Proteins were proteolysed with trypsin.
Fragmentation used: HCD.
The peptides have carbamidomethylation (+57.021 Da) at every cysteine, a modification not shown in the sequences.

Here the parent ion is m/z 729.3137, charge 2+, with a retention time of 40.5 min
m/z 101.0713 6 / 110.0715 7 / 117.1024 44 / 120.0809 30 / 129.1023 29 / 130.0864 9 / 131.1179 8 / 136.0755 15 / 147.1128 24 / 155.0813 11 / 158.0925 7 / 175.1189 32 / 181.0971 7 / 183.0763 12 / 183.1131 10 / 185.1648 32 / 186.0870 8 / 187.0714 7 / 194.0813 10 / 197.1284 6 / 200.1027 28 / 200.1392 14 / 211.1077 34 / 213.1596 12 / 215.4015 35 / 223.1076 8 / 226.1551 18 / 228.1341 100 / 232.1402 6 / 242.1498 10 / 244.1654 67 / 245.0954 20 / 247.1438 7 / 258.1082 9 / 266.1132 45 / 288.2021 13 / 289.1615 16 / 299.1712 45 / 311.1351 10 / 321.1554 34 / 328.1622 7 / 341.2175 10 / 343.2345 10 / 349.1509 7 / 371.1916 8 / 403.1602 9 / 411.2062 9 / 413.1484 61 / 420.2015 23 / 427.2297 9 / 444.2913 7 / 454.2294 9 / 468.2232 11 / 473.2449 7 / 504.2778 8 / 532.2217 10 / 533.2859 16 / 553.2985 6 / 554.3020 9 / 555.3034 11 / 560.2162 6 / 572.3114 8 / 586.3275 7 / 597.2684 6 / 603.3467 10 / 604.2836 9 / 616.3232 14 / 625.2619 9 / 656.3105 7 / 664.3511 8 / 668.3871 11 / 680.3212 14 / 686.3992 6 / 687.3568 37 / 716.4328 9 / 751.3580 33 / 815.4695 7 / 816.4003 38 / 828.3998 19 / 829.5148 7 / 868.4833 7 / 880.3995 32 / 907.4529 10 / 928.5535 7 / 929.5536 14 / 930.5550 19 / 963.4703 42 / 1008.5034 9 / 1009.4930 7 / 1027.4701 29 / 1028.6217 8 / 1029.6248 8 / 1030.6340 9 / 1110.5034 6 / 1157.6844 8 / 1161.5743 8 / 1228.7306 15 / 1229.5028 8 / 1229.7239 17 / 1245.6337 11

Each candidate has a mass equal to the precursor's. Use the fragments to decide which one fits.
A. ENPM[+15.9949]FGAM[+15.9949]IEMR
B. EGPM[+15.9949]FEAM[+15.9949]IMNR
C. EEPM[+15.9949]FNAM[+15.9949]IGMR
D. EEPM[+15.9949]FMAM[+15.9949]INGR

B. Matches (b and y ions) = 1 for A, 9 for B, 1 for C and 2 for D.

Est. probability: 99%
Ions assigned: 175.1189 -> y1; 289.1615 -> y2; 420.2015 -> y3; 533.2859 -> y4; 680.3212 -> y5; 751.3580 -> y6; 880.3995 -> y7; 1027.4701 -> y8; 187.0714 -> b2; 158.0925 -> y1-NH3; 616.3232 -> y5-CH4SO; 687.3568 -> y6-CH4SO; 816.4003 -> y7-CH4SO; 963.4703 -> y8-CH4SO; 1110.5034 -> y9-CH4SO; 266.1132 -> b3-H2O; 413.1484 -> b4-H2O; 560.2162 -> b5-H2O; 120.0809 -> imm. F
Likely co-fragmented peptide: VLDDGELLVQQTK (2+), giving 147.1128 -> y1; 213.1596 -> b2; 504.2778 -> y4; 603.3467 -> y5; 716.4328 -> y6; 829.5148 -> y7; 1245.6337 -> y11